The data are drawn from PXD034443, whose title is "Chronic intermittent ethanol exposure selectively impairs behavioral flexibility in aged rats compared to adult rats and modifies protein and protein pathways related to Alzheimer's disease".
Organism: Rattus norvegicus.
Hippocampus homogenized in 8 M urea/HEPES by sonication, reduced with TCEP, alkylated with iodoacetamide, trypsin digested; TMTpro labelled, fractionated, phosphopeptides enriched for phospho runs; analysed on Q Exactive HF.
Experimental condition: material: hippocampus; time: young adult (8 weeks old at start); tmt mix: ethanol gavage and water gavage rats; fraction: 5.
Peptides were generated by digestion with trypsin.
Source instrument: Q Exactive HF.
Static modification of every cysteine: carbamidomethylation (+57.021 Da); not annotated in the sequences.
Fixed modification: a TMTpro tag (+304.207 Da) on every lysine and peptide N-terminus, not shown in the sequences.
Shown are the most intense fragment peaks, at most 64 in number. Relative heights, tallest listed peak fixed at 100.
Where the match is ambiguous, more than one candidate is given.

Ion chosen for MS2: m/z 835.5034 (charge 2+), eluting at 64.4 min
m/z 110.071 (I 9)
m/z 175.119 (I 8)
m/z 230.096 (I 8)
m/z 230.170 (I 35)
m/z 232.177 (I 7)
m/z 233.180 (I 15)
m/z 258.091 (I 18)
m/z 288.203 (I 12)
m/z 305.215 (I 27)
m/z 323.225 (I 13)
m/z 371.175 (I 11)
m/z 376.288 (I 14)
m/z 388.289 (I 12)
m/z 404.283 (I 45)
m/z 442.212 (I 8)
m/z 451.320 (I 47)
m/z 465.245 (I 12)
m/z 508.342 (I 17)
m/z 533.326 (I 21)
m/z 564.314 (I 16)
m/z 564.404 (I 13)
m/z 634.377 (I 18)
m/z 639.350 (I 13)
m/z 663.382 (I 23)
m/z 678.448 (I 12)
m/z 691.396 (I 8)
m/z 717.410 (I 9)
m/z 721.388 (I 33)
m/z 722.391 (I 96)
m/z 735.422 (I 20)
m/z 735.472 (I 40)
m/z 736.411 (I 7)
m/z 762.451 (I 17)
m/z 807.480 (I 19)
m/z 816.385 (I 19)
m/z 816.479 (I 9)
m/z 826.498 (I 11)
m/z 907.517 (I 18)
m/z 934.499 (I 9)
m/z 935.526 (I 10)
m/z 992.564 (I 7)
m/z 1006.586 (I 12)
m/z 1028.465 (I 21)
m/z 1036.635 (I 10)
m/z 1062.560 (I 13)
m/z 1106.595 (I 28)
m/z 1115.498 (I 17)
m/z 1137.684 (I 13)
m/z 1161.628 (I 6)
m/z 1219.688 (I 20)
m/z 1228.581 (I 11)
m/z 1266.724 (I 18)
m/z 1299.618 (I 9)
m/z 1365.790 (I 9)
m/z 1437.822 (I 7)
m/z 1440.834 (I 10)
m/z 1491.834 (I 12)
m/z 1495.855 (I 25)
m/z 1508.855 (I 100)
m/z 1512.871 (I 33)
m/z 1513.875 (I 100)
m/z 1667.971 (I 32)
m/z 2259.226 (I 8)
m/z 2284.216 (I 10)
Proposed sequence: VETTVTGNIK - 99%
Formula: C61[13C]14H130N14[15N]4O23; Theoretical neutral mass: 1668.9907 Da; Error: +0.9 ppm; Backbone bonds with an ion: 8 of 9; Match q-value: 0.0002; Organism: Rattus norvegicus; Observed mass: 1668.992 Da; Order not shown by the fragments: V5-T6
Fragment annotation:
m/z 305.215: tag ion
m/z 376.288: a1
m/z 404.283: b1
m/z 451.320: y1
m/z 533.326: b2
m/z 564.404: y2
m/z 634.377: b3
m/z 678.448: y3
m/z 717.410: b4-H2O
m/z 735.422: b4
m/z 735.472: y4
m/z 816.479: b5-H2O
m/z 826.498: precursor-H2O 2+
m/z 992.564: b7
m/z 1036.635: y7
m/z 1106.595: b8
m/z 1137.684: y8
m/z 1219.688: b9
m/z 1266.724: y9